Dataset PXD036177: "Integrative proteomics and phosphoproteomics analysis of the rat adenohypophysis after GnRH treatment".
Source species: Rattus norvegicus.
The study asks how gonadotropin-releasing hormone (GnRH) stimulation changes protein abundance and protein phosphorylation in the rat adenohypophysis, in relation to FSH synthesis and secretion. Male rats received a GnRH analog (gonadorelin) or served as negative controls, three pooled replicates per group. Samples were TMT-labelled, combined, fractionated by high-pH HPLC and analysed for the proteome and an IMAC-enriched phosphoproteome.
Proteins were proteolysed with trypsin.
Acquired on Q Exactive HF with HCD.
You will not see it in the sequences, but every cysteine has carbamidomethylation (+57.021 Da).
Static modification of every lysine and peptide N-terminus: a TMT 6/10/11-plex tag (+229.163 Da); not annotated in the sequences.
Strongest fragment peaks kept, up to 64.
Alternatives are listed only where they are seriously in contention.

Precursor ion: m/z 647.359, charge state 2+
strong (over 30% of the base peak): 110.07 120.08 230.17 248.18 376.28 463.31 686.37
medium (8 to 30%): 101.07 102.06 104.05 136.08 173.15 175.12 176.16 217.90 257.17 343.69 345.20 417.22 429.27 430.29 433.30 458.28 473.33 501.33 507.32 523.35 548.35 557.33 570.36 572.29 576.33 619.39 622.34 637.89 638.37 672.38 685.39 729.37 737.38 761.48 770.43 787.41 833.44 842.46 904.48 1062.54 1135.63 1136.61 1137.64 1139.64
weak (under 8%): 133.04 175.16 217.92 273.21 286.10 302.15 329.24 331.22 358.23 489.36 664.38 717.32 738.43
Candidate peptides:
* DLVN[+0.9840]DMK: 99%
Molecular formula: C50[13C]8H98N10[15N]2O18S; Monoisotopic mass: 1292.7052 Da; Share of listed intensity explained: 28%; Bond coverage: 6 of 6; Organism: Rattus norvegicus; Measured neutral mass: 1292.703 Da
Peak assignments: 104.05 M immonium; 230.17 whole tag; 345.20 b1; 376.28 y1; 430.29 a2; 458.28 b2; 507.32 y2; 622.34 y3; 672.38 b4; 737.38 y4; 787.41 b5